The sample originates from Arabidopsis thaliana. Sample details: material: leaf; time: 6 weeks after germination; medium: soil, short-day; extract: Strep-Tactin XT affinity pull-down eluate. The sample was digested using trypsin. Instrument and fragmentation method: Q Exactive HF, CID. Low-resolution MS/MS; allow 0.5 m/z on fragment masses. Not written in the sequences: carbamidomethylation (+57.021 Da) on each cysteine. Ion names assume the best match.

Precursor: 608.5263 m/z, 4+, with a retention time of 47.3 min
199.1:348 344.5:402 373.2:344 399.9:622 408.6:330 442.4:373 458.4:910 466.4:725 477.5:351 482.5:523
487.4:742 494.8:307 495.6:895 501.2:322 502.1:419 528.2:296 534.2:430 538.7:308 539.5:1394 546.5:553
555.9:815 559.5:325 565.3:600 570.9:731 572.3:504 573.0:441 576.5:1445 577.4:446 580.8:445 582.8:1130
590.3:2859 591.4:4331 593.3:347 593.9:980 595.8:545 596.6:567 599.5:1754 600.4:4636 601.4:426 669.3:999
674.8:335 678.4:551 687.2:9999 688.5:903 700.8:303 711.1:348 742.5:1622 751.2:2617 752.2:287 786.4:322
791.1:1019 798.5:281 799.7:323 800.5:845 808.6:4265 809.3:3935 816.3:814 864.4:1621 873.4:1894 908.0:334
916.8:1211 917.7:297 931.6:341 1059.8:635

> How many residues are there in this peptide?
Number of residues: 19.

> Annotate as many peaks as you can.
y4 576.5, y8^2 555.9, y10^3 458.4, y11^2 751.2, y12^2 808.6, y12^3 539.5, y13^2 873.4, y13^3 582.8, y14^2 916.8, b4 487.4, b5 600.4, b7 816.3, b8 931.6, b6-18 669.3, b7-18 798.5, y10^2 or b6 687.2, y4 M+1 577.4, b5 M+1 601.4

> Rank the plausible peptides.
HYADISEDQFDFHSYCLRK (high)

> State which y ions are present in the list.
y4, y8, y10, y11, y12, y13 and y14.

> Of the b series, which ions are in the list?
b4, b5, b7 and b8.

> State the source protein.
N-terminal acetyltransferase A complex auxiliary subunit NAA15 (NAA15, Q8VZM1), residues 519 to 537; it is shared, with other genes numbering 2.